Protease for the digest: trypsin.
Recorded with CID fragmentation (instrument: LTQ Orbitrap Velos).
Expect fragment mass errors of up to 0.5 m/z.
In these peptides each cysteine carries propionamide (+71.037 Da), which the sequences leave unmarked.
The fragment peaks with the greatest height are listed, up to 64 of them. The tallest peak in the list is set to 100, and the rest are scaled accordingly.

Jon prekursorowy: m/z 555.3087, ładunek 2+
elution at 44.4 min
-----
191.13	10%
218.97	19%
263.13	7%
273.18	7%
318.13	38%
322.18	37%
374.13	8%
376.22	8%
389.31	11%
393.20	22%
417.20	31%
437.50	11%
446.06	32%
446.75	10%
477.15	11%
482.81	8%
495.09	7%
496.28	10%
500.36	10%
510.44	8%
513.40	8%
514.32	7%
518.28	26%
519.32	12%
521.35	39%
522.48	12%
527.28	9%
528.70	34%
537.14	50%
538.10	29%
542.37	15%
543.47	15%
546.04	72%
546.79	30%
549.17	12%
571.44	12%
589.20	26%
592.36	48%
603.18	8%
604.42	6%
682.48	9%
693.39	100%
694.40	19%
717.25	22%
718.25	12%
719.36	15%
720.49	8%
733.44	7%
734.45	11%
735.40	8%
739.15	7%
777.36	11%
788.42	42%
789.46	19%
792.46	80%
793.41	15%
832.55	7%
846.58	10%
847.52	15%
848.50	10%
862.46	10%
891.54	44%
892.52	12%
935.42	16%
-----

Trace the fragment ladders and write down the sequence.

The neutral mass is 1108.603 Da for the 2+ precursor at m/z 555.3087.

y series from the C-terminal end, starting value H2O + H+ (19.018):
y2 322.18: +303.16 = a gap that fits C(+71.04) + E, or F + R, or M(+15.99) + R (order open)
y3 393.20: +71.02 = A
y4 521.35: +128.15 = K/Q
y5 592.36: +71.01 = A
y6 693.39: +101.03 = T
y7 792.46: +99.07 = V
y8 891.54: +99.08 = V
Subtract the last y ion from the whole peptide (MH+): 218.07 = a gap that fits A + F, or A + M(+15.99), or M + S (order open)

b ions in order from the N-terminus, measured from a proton (1.007):
b2 218.97: +217.96 = a gap that fits A + F, or A + M(+15.99), or M + S (order open)
b3 318.13: +99.16 = V
b4 417.20: +99.07 = V
b5 518.28: +101.08 = T
b6 589.20: +70.92 = A
b7 717.25: +128.05 = K/Q
b8 788.42: +71.17 = A
b9 935.42: +147.00 = F
Going from the last b ion to the whole peptide (MH+ minus water): 156.18 = R

Sequence with mass gaps: <217.96>VVTA(K/Q)AFR.

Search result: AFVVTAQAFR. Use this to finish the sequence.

217.96 = AF (calculated 218.106)
Calculated mass 1108.603 Da; observed 1108.603 Da.

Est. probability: 99%
Identified fragments:
a2: 191.13
b2: 218.97
b3: 318.13
y2: 322.18
y3-NH3: 376.22
a4: 389.31
y3: 393.20
b4: 417.20
b5-H2O: 500.36
b5: 518.28
b5 13C: 519.32
y4: 521.35
y4 13C: 522.48
precursor-H2O^2: 546.04
b6: 589.20
y5: 592.36
y6: 693.39
y6 13C: 694.40
b7: 717.25
b7 13C: 718.25
b8: 788.42
b8 13C: 789.46
y7: 792.46
y7 13C: 793.41
y8: 891.54
y8 13C: 892.52
b9: 935.42